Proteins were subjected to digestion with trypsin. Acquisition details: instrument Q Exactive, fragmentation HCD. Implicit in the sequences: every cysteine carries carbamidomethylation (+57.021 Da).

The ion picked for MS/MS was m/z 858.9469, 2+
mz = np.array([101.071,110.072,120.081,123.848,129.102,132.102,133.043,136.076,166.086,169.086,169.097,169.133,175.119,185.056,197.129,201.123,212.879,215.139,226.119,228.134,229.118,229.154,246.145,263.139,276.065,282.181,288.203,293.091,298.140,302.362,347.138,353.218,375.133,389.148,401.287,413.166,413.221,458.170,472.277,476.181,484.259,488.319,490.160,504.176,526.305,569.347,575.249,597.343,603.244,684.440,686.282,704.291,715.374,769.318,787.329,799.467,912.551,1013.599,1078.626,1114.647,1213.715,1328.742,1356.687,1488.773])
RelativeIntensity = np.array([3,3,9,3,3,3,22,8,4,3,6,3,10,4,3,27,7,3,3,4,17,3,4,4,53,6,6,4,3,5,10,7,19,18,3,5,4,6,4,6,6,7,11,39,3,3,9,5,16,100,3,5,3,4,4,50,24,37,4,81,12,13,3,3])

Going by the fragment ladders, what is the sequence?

For the precursor at m/z 858.9469 in charge state 2+, the neutral mass is 1715.879 Da.

y-ion ladder, read starting at the C-terminus, from H2O plus a proton (19.018):
y1 175.119: +156.101 = R
y2 288.203: +113.084 = L/I
y3 401.287: +113.084 = L/I
y4 488.319: +87.032 = S
y6 684.440: +196.121 = a gap that could be P + V
y7 799.467: +115.027 = D
y8 912.551: +113.084 = L/I
y9 1013.599: +101.048 = T
y10 1114.647: +101.048 = T
y11 1213.715: +99.068 = V
y12 1328.742: +115.027 = D
y13 1488.773: +160.031 = C(+57.02)
Beyond the last y ion, up to the whole peptide (MH+): 228.11 = a gap that could be D + L/I, or E + V

b ladder, read from the N-terminal end, beginning with a proton (1.007):
b2 229.118: +228.111 = a gap that could be D + L/I, or E + V, or M + P
b3 389.148: +160.030 = C(+57.02)
b4 504.176: +115.028 = D
b5 603.244: +99.068 = V
b6 704.291: +101.047 = T

From these steps alone: {228.111}CDVTTLD{196.121}SLLR. Leu and Ile weigh the same, so both are written L.

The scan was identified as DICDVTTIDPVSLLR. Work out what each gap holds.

228.111 = DI (calculated 228.111)
196.121 = PV (calculated 196.121)
Its calculated mass is 1715.876 Da, and the precursor gives 1715.879.

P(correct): 0.99
Fragment assignments: y6 = 684.440, y10 = 1114.647, int(CD) = 276.065, y7 = 799.467, b4 = 504.176, y9 = 1013.599, a2 = 201.123, y8 = 912.551, imm. C(cam) = 133.043, int(CDV) = 375.133, b3 = 389.148, b2 = 229.118, b5 = 603.244, y12 = 1328.742, y11 = 1213.715, y1 = 175.119, a5 = 575.249, y4 = 488.319, a4 = 476.181, y2 = 288.203, b6 = 704.291, b7-H2O = 787.329, int(PV) = 197.129, int(PV-CO) = 169.133, y3 = 401.287, y13 = 1488.773, int(TI) = 215.139, b6-H2O = 686.282